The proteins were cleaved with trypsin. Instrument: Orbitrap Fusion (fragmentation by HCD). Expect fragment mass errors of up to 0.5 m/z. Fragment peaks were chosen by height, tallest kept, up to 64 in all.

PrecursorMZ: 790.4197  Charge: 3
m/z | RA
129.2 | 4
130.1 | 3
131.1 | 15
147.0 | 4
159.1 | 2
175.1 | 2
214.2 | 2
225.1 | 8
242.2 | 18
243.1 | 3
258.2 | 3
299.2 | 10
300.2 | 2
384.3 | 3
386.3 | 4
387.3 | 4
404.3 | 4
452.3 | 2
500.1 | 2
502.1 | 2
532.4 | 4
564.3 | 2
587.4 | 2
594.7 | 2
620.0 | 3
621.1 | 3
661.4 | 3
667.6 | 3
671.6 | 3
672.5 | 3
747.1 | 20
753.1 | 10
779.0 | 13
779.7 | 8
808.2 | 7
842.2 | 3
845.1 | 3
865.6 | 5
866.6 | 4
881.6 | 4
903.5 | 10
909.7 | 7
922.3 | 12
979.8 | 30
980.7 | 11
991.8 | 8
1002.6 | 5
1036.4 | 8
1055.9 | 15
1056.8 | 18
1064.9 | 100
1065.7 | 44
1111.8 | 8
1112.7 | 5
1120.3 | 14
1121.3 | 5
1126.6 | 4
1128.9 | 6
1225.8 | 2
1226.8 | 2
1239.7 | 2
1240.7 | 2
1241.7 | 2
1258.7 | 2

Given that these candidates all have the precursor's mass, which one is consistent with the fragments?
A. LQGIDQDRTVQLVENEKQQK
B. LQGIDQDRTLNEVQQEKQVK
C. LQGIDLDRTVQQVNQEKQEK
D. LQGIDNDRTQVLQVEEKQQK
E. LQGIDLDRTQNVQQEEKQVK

Choose C, LQGIDLDRTVQQVNQEKQEK. Matched b and y ions by option: 16 for A, 11 for B, 21 for C, 11 for D and 12 for E.

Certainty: secure
Peak annotations: y1-H2O 129.2; y1 147.0; a2 214.2; b2-NH3 225.1; b2 242.2; y2-H2O 258.2; b3 299.2; y3-NH3 387.3; y3 404.3; y8++ 502.1; y4 532.4; y5 661.4; y19+++ 753.1; y13++ 808.2; y14++ 865.6; y7 903.5; y15++ 922.3; y16++ 979.8; y8 1002.6; y17++ 1036.4; y18-H2O++ or y18-NH3++ 1055.9; y18++ 1064.9; b10 1111.8; y19++ 1128.9; b11 1239.7; y10 1258.7